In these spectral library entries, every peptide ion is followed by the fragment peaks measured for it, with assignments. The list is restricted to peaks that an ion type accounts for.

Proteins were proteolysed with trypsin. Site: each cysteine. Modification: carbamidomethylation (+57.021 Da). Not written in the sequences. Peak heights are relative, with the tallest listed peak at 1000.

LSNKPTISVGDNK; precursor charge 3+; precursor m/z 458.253
129.103 [1000] [y1-18]
130.086 [178] [y1-17]
147.113 [198] [y1]
159.114 [203] [int SV-28]
173.129 [173] [a2]
187.108 [24] [int SV]
201.125 [177] [b2]
202.082 [16] [int SN]
243.145 [96] [y2-18]
244.129 [36] [y2-17]
261.156 [398] [y2]
312.193 [25] [int PTI]
359.157 [28] [y3-17]
376.186 [22] [y3]
433.205 [554] [y4]
532.272 [150] [y5]
613.370 [22] [a6]
619.303 [514] [y6]
623.351 [83] [b6-18]
641.363 [274] [b6]
841.474 [25] [b8]
930.490 [479] [y9]
1259.662 [97] [y12]
Probability: 0.99